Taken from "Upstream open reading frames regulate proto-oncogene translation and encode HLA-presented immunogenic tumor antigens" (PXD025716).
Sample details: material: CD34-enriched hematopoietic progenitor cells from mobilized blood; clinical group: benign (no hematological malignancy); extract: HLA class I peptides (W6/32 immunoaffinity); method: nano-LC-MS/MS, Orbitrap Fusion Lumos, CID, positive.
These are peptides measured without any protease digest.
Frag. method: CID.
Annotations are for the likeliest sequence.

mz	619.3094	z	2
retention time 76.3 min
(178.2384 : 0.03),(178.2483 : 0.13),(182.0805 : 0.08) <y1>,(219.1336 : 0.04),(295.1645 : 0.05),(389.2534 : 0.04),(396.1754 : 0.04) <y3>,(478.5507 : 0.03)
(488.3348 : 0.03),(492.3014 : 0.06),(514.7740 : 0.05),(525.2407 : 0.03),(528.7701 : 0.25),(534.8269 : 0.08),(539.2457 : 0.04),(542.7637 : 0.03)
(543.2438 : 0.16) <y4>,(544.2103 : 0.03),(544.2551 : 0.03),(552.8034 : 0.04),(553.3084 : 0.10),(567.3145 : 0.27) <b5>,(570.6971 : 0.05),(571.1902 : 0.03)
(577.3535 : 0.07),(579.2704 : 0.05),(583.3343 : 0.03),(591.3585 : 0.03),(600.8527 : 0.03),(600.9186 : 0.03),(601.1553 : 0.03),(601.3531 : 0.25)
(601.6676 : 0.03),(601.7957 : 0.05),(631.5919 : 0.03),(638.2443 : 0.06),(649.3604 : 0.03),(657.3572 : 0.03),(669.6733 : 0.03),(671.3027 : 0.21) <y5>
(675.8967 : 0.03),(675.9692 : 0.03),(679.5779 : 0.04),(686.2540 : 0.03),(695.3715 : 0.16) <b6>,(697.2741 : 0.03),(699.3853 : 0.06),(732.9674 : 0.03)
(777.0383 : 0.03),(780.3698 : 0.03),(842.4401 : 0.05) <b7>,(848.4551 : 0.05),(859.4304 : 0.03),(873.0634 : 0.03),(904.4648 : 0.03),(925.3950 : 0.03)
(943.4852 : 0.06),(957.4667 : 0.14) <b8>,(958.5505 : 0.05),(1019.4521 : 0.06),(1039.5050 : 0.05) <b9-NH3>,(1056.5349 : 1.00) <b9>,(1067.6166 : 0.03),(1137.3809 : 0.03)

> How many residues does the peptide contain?
It contains 10 residues.

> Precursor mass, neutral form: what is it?
1236.604 Da, calculated as (m/z − 1.00728) × 2.

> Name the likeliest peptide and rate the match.
LPENIQFDVY [confident]

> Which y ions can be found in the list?
y1, y3, y4 and y5.

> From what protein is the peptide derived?
Amyloid protein-binding protein 2 (APPBP2, Q92624), residues 35 to 44.

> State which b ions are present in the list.
b5, b6, b7, b8 and b9.

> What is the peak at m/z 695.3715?
That's b6 at m/z 695.3715, in other words the first 6 residues (LPENIQ), charge 1+.